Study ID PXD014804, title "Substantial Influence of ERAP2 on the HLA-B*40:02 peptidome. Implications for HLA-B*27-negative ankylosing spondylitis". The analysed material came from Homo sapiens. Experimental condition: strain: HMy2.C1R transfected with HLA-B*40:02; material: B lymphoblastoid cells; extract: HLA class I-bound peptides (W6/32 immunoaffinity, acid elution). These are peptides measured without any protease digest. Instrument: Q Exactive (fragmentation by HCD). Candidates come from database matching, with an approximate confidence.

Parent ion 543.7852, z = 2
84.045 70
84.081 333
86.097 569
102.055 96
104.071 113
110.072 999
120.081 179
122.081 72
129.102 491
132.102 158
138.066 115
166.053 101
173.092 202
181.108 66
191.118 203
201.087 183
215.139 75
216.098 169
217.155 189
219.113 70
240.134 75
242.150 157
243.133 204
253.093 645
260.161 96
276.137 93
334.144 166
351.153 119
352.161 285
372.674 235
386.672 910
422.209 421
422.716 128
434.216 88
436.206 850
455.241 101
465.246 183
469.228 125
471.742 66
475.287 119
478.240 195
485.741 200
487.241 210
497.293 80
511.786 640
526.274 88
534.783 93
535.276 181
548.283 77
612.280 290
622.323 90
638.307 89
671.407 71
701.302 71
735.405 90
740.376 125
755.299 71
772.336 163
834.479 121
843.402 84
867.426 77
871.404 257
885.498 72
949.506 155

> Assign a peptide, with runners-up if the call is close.
* HDVIM[Oxidation]KSQL (prob. 0.99)

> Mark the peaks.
{"y1": 132.102, "y2": 260.161, "y4": 475.287, "y5": 622.323, "y6": 735.405, "y7": 834.479, "y8": 949.506, "b2": 253.093, "b3": 352.161, "b4": 465.246, "b5": 612.280, "b6": 740.376, "b8^2+": 478.240, "y2-H2O": 242.150, "y2-NH3": 243.133, "y6-CH4SO": 671.407, "b5-CH4SO": 548.283, "b8-H2O^2+": 469.228, "p-CH4SO^2+": 511.786, "p-H2O^2+": 534.783, "p-NH3^2+": 535.276, "imm(Q-NH3)": 84.045, "imm(K-NH3)": 84.081, "imm(L/I)": 86.097, "imm(H)": 110.072}

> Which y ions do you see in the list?
y1, y2, y4, y5, y6, y7 and y8.

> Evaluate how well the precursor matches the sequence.
The error is +1.8 ppm, given a calculated m/z of 543.7842.

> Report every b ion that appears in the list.
b2, b3, b4, b5, b6 and b8.

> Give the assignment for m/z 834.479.
m/z 834.479 corresponds to y7, i.e. the last 7 residues (VIMKSQL), charge 1+.